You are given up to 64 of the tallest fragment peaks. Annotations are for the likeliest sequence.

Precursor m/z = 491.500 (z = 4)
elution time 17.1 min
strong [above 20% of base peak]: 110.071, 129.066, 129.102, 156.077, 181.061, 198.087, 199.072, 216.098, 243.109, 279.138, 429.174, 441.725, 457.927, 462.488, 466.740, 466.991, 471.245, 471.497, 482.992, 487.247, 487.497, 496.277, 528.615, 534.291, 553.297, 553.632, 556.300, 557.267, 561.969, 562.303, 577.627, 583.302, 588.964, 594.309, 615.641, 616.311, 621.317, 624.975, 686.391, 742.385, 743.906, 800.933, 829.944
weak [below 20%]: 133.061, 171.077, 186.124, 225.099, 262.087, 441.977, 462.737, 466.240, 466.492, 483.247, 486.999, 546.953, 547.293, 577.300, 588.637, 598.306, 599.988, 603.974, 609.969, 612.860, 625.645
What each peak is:
y1: 156.077
y2: 243.109
y4: 429.174
y5: 557.267
y5++: 279.138
y7: 742.385
y11++: 612.860
y12++: 686.391
y13++: 743.906
y13+++: 496.277
y14++: 800.933
y14+++: 534.291
y15+++: 583.302
y16+++: 621.317
y16++++: 466.240
b2: 216.098
y2-H2O: 225.099
b2-H2O: 198.087
b2-NH3: 199.072
prec-H2O++++: 486.999
prec-NH3++++: 487.247
int(GK): 186.124
int(NM[Oxidation]): 262.087
Imm-H: 110.071
y16++++ isotope: 466.492
prec-NH3++++ isotope: 487.497
Leading candidate: TNM[Oxidation]NDFKRVVGKKGESH
Est. probability: 0.99
Elemental formula: C82H135N27O27S; Share of listed intensity explained: 47%; Bonds covered: 11 of 16; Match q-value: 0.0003; Protein: Thioredoxin-like protein 1 (TXNL1, O43396); Precursor neutral mass: 1961.971 Da; Order not shown by the fragments: K7-V10, G11-K12, G14-E15

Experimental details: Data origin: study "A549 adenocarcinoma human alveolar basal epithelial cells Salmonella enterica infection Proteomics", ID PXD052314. The study covers Escherichia coli and Homo sapiens. Sample details: strain: A549; material: cells. Undigested sample; no protease applied. Instrument and fragmentation method: Orbitrap Exploris 480, HCD.